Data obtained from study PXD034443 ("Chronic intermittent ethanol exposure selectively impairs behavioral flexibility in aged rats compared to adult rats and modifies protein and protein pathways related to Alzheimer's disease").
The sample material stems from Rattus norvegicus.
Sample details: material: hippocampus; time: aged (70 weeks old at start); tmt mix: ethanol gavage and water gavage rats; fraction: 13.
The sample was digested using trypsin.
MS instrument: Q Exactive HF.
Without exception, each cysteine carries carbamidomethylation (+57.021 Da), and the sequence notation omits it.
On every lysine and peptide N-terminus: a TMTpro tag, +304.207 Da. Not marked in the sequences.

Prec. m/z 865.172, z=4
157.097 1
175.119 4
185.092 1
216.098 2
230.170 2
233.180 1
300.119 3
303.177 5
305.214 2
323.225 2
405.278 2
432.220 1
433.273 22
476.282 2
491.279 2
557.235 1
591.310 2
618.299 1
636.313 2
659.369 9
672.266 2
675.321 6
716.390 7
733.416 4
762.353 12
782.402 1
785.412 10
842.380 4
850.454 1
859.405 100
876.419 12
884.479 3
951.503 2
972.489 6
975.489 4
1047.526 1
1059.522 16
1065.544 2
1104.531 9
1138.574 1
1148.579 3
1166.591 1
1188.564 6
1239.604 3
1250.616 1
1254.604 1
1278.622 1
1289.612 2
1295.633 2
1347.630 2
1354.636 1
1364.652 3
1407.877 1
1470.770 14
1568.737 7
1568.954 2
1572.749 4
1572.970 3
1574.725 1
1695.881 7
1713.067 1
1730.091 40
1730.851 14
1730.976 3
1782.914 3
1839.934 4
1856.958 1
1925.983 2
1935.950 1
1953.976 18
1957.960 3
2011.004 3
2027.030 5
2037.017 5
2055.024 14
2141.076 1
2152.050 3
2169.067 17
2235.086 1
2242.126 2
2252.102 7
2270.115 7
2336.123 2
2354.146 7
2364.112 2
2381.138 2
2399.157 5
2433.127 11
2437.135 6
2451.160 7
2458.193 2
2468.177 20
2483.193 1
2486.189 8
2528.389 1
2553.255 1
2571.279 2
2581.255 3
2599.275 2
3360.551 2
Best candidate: QPEGCVEPLRPQSGNTNTESLPSGWEQR [99%]
Mods: only the fixed ones | Formula: C139[13C]7H230N42[15N]2O51S | Calculated monoisotopic mass: 3456.6653 Da | Matched intensity: 70% | Bonds covered: 23 of 27 | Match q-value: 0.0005 | Order not shown by the fragments: P2-E3, P8-R10, P11-Q12
Peak identities: y1 = 175.119, y2 = 303.177, y3 = 432.220, y4 = 618.299, y5 = 675.321, y6 = 762.353, y7 = 859.405, y8 = 972.489, y9 = 1059.522, y10 = 1188.564, y11 = 1289.612, y21 = 2354.146, y22 = 2483.193, b1 = 433.273, b3 = 659.369, b4 = 716.390, b5 = 876.419, b6 = 975.489, b7 = 1104.531, b10 = 1470.770, b12 = 1695.881, b13 = 1782.914, b14 = 1839.934, b15 = 1953.976, b16 = 2055.024, b17 = 2169.067, b18 = 2270.115, b19 = 2399.157, b20 = 2486.189, b21 = 2599.275, y7-NH3 = 842.380, y21-H2O = 2336.123, b15-H2O = 1935.950, b16-H2O = 2037.017, b17-NH3 = 2152.050, b18-H2O = 2252.102, b19-H2O = 2381.138, b20-H2O = 2468.177, b21-H2O = 2581.255, a1 = 405.278, a15 = 1925.983, a16 = 2027.030, a17 = 2141.076, a18 = 2242.126, a20 = 2458.193, a21 = 2571.279, internal PS-CO = 157.097, internal PS = 185.092, internal QS = 216.098, internal PSGWE = 557.235, internal PEGCVE = 672.266, whole tag = 305.214
Probably mixed in: ADSGFVAADDTLSR, charge 2, m/z 864.94; its peaks: y4 = 476.282, b2 = 491.279, y5 = 591.310, b5 = 782.402, b9 = 1138.574, b11 = 1354.636